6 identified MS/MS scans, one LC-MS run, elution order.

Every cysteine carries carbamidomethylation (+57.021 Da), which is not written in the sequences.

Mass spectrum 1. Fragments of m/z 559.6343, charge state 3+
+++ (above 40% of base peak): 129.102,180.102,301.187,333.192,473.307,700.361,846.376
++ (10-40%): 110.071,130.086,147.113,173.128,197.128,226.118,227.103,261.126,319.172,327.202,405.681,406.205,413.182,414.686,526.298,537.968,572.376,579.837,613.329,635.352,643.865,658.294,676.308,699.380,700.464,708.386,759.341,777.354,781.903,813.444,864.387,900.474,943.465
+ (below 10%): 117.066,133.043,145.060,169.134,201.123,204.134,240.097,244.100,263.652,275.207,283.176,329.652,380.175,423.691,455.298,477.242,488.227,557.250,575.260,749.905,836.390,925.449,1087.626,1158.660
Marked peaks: 147.113 = y(1) +K; 275.207 = y(2) +K; 473.307 = y(4) +PT; 572.376 = y(5) +V; 700.464 = y(6) +K; 1087.626 = y(9) +CNI; 1158.660 = y(10) +A; 579.837 = y(10)++; 643.865 = y(11)++ +Q; 708.386 = y(12)++ +E; 781.903 = y(13)++ +M[Oxidation]; 261.126 = b(2) +LM[Oxidation]; 129.102 = y(1)-H2O; 130.086 = y(1)-NH3; 455.298 = y(4)-H2O; 635.352 = y(11)-NH3++; 699.380 = y(12)-H2O++; 749.905 = y(13)-CH4SO++; 197.128 = b(2)-CH4SO; 537.968 = p-CH4SO+++; 327.202 = PTK internal; 133.043 = C(cam) immonium
Leading candidate: LM[Oxidation]EQACNIKVPTKK isolated at M+1, probability 99%
Backbone bonds with an ion: 10 of 13 | Precursor neutral mass: 1675.881 Da (M+1 peak)

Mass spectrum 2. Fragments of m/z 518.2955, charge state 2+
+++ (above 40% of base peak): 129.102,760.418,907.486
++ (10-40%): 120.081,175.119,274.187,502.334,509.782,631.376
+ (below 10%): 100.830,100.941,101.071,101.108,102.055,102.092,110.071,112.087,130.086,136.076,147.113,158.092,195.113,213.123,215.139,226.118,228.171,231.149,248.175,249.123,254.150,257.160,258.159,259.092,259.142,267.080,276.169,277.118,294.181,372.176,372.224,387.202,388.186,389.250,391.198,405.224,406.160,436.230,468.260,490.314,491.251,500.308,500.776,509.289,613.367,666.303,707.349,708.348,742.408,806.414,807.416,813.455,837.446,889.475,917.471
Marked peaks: 175.119 = y(1) +R; 389.250 = y(3) +LT; 502.334 = y(4) +I; 631.376 = y(5) +E; 907.486 = y(7) +FE; 276.169 = b(2) +KF; 760.418 = b(6); 158.092 = y(1)-NH3; 372.224 = y(3)-NH3; 613.367 = y(5)-H2O; 889.475 = y(7)-H2O; 258.159 = b(2)-H2O; 259.142 = b(2)-NH3; 387.202 = b(3)-H2O; 388.186 = b(3)-NH3; 742.408 = b(6)-H2O; 101.108 = a(1); 248.175 = a(2); 509.289 = p-H2O++; 509.782 = p-NH3++; 215.139 = LT internal; 249.123 = FE-CO internal; 259.092 = EE internal; 277.118 = FE internal; 372.176 = EEI internal; 406.160 = FEE internal; 102.055 = E immonium; 112.087 = R-NH3 immonium; 120.081 = F immonium
Leading candidate: KFEEILTR, probability 99%
Mass error: +0.4 ppm | Backbone bonds with an ion: 7 of 7 | Precursor neutral mass: 1034.576 Da

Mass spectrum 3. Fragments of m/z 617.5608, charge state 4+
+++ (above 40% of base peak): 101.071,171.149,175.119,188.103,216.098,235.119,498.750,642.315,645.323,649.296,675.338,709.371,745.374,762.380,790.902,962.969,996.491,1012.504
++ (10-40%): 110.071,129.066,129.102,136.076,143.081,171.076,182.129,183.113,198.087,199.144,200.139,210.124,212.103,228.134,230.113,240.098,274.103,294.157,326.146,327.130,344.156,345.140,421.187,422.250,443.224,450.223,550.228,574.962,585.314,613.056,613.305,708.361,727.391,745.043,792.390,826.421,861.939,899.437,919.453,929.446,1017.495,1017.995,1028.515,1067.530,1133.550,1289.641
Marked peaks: 175.119 = y(1) +R; 421.187 = y(3) +MD; 550.228 = y(4) +E; 649.296 = y(5) +V; 762.380 = y(6) +I; 899.437 = y(7) +H; 450.223 = y(7)++; 996.491 = y(8) +P; 498.750 = y(8)++; 1133.550 = y(9) +H; 1289.641 = y(11) +GV; 645.323 = y(11)++; 709.371 = y(12)++ +K; 790.902 = y(13)++ +Y; 826.421 = y(14)++ +A; 861.939 = y(15)++ +A; 574.962 = y(15)+++; 919.453 = y(16)++ +D; 613.305 = y(16)+++; 962.969 = y(17)++ +S; 642.315 = y(17)+++; 1012.504 = y(18)++ +V; 675.338 = y(18)+++; 708.361 = y(19)+++ +V; 216.098 = b(2) +NT; 344.156 = b(3) +Q; 443.224 = b(4) +V; 198.087 = b(2)-H2O; 326.146 = b(3)-H2O; 327.130 = b(3)-NH3; 188.103 = a(2); 613.056 = p-NH3++++; 143.081 = AA internal; 171.149 = VV-CO internal; 199.144 = VV internal; 200.139 = QV-CO internal; 212.103 = TQ-H2O internal; 228.134 = QV internal; 230.113 = TQ internal; 235.119 = HP internal; 274.103 = SDA internal; 294.157 = GVH internal; 345.140 = SDAA internal; 422.250 = KGVH internal; 101.071 = Q immonium; 110.071 = H immonium; 136.076 = Y immonium
Leading candidate: NTQVVSDAAYKGVHPHIVEMDR isolated at M+1, probability 99%
Backbone bonds with an ion: 18 of 21 | Precursor neutral mass: 2466.214 Da (M+1 peak)

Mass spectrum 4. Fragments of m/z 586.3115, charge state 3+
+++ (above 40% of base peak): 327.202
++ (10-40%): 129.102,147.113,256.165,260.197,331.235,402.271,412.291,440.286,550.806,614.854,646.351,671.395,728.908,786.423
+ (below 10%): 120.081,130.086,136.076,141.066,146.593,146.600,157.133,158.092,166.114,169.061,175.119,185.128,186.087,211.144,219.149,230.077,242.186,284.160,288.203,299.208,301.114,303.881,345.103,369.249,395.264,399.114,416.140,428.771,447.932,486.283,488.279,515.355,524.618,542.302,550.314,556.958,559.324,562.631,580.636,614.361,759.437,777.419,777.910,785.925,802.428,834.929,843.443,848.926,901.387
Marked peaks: 175.119 = y(1) +R; 166.114 = y(2)++ +R; 428.771 = y(7)++; 486.283 = y(8)++ +N[Deamidated]; 550.806 = y(9)++ +E; 614.854 = y(10)++ +K; 671.395 = y(11)++ +L; 728.908 = y(12)++ +D; 786.423 = y(13)++ +D; 524.618 = y(13)+++; 843.443 = y(14)++ +N; 562.631 = y(14)+++; 186.087 = b(2) +AN; 301.114 = b(3) +D; 416.140 = b(4) +D; 901.387 = b(8); 542.302 = y(4)-NH3; 777.419 = y(13)-H2O++; 777.910 = y(13)-NH3++; 834.929 = y(14)-NH3++; 169.061 = b(2)-NH3; 399.114 = b(4)-NH3; 158.092 = a(2); 580.636 = p-NH3+++; 345.103 = NDD internal
Leading candidate: ANDDLKEN[Deamidated]IAIVERR, probability 99%
Mass error: +0.7 ppm | Backbone bonds with an ion: 10 of 14 | Precursor neutral mass: 1755.913 Da

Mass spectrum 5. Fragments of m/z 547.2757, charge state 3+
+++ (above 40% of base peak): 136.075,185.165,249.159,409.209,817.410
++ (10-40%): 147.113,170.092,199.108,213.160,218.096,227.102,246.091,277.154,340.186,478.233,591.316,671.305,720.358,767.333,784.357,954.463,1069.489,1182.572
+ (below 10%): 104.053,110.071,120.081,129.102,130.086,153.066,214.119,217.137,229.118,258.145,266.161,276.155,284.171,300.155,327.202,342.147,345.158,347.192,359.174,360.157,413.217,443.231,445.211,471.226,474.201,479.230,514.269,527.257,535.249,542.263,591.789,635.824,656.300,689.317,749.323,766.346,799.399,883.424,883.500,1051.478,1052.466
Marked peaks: 147.113 = y(1) +K; 284.171 = y(2) +H; 413.217 = y(3) +Q[Deamidated]; 527.257 = y(4) +N; 656.300 = y(5) +E; 784.357 = y(6) +Q; 883.424 = y(7) +V; 954.463 = y(8) +A; 1069.489 = y(9) +D; 535.249 = y(9)++; 1182.572 = y(10) +L; 591.789 = y(10)++; 213.160 = b(2) +LV; 327.202 = b(3) +N; 129.102 = y(1)-H2O; 130.086 = y(1)-NH3; 266.161 = y(2)-H2O; 766.346 = y(6)-H2O; 767.333 = y(6)-NH3; 1051.478 = y(9)-H2O; 1052.466 = y(9)-NH3; 185.165 = a(2); 300.155 = LDA internal; 345.158 = VNM internal; 359.174 = NML internal; 360.157 = MLD internal; 474.201 = NMLD internal; 104.053 = M immonium; 110.071 = H immonium
Leading candidate: LVNMLDAVQENQ[Deamidated]HK, probability 85% / LVNMLDAVQEN[Deamidated]QHK, probability 15%
Mass error: +1.0 ppm | Backbone bonds with an ion: 12 of 13 | Precursor neutral mass: 1638.805 Da

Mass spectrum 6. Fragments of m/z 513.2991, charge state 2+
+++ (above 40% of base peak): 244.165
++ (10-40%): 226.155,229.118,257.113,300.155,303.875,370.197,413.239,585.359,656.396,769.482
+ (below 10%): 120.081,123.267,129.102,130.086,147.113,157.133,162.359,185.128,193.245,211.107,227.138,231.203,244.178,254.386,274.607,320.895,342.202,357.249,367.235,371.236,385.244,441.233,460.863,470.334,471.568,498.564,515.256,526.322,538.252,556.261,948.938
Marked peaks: 147.113 = y(1) +K; 244.165 = y(2) +P; 357.249 = y(3) +I; 470.334 = y(4) +L; 585.359 = y(5) +D; 656.396 = y(6) +A; 769.482 = y(7) +L; 385.244 = y(7)++; 257.113 = b(2) +[Formyl]-DI; 370.197 = b(3) +L; 441.233 = b(4) +A; 556.261 = b(5) +D; 129.102 = y(1)-H2O; 130.086 = y(1)-NH3; 226.155 = y(2)-H2O; 227.138 = y(2)-NH3; 538.252 = b(5)-H2O; 229.118 = a(2); 342.202 = a(3); 413.239 = a(4); 157.133 = LA-CO internal; 185.128 = LA internal; 300.155 = LAD internal
Leading candidate: [Formyl]-DILADLIPK, probability 85%
Mass error: +3.1 ppm | Backbone bonds with an ion: 7 of 8 | Precursor neutral mass: 1024.584 Da

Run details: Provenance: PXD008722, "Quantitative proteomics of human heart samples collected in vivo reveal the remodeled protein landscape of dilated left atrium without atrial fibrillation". Sample origin: Homo sapiens. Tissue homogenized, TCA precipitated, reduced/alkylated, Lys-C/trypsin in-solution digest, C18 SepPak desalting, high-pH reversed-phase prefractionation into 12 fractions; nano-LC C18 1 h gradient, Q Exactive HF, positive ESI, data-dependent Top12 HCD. The sample: material: right atrium biopsy; clinical group: mitral valve regurgitation; fraction: 1. Protease: trypsin. The data were collected using HCD fragmentation.